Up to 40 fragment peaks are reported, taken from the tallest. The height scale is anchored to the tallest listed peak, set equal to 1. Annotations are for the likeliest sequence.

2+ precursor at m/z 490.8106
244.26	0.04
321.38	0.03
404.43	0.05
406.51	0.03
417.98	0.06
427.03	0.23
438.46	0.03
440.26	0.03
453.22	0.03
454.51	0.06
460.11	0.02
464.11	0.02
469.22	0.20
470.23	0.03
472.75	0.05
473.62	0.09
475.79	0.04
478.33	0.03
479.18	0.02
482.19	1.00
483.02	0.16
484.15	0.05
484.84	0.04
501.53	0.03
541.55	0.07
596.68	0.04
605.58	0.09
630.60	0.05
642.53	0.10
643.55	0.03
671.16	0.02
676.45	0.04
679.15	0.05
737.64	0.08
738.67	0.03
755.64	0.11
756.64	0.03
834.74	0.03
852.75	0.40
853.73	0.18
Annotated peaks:
  244.26 y2
  541.55 y5
  642.53 y6
  755.64 y7
  852.75 y8
  427.03 y8++
  737.64 b7
  321.38 b3-H2O
  482.19 precursor-H2O++
  643.55 y6 isotope
  756.64 y7 isotope
  853.73 y8 isotope
First choice: KPLTPLSPK
ID confidence: almost certain, 99%
Elemental formula: C46H81N11O12 | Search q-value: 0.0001 | Protein: Probable glutamyl endopeptidase, chloroplastic (SELMODRAFT_131182, D8T3N5) | Position in protein: 180-188 | Protein's organism: Selaginella moellendorffii

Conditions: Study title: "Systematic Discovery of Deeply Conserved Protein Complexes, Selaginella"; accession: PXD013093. The sample originates from Selaginella moellendorffii. The proteins had been digested by trypsin. Run on Orbitrap Fusion Lumos. Fragments were measured at unit resolution, so match them within 0.5 m/z.